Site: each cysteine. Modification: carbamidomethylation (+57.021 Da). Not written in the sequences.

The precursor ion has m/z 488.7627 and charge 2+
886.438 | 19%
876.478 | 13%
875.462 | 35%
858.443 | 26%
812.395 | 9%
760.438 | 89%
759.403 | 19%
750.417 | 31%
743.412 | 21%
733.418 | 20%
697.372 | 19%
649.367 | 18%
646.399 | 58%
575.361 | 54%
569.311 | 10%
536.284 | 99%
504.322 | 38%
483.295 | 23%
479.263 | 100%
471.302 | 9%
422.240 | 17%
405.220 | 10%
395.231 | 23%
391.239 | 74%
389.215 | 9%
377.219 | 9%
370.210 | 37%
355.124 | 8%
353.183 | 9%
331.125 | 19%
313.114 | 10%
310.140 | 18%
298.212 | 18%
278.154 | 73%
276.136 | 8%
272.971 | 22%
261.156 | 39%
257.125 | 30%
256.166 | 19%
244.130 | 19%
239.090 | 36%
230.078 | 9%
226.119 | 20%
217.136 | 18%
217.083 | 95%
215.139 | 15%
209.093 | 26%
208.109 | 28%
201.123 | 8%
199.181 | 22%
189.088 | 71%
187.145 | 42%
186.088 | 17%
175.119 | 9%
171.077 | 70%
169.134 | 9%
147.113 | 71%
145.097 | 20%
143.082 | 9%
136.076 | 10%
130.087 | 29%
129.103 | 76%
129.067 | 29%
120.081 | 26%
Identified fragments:
- y1-H2O+, 129.103
- y1-NH3+, 130.087
- y1+, 147.113
- a2+, 189.088
- b2+, 217.083
- int. AAI, 256.166
- int. NAA, 257.125
- y2+, 278.154
- int. AII, 298.212
- b3-H2O+, 313.114
- b3+, 331.125
- int. NAAI, 370.210
- y3+, 391.239
- y4+, 504.322
- y5+, 575.361
- y6+, 646.399
- y7-NH3+, 743.412
- y7+, 760.438
- b8-H2O+, 812.395
- y8-NH3+, 858.443
- y8+, 875.462
ID: TDNAAIIMK (very strong)
Elemental formula: C41H73N11O14S; Calculated monoisotopic mass: 975.5059 Da; Mass error: +5.0 ppm; Intensity explained: 49%; Cleavages seen: 8 of 8; Protein's organism: Homo sapiens; Order not fixed by the main ion series: none

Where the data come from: Biological source: Homo sapiens. Fragmentation: HCD.